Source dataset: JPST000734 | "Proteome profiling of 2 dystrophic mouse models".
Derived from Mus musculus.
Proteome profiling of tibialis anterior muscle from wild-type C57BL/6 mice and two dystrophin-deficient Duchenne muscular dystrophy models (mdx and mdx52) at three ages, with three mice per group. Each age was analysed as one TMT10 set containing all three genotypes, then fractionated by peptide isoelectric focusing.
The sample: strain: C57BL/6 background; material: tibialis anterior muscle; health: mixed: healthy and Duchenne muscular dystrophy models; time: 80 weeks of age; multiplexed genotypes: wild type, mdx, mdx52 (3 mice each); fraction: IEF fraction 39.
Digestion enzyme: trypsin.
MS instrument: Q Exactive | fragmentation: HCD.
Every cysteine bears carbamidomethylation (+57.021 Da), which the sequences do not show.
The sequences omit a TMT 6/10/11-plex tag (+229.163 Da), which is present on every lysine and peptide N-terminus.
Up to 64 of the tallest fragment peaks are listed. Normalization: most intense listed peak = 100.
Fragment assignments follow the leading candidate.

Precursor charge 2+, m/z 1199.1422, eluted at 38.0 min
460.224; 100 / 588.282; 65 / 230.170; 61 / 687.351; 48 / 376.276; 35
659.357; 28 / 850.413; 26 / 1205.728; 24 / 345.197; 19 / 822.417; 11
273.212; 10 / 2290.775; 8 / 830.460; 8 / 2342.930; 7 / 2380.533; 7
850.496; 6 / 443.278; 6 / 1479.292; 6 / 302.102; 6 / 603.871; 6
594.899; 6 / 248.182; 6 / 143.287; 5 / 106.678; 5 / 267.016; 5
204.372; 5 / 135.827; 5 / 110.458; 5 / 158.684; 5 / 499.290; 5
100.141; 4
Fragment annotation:
tag ion	230.17
b1	345.20
y1	376.28
b2	460.22
b3	588.28
a4	659.36
b4	687.35
a5	822.42
int. PPKYD	830.46
b5	850.41
y6	1205.73
Assignment: DDQVYPMNPPKYDK (0.99)
PTMs: only the fixed ones
Formula: C100[13C]12H172N21[15N]3O31S
Precursor error: +1.8 ppm
Cleavages seen: 7 of 13
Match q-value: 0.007
Protein match: Myosin-1 (Myh1, Q5SX40)
Residues: 74-87
Species: Mus musculus
Neutral mass: 2396.270 Da
Stretches of unproven order: P6-N8, P9-D13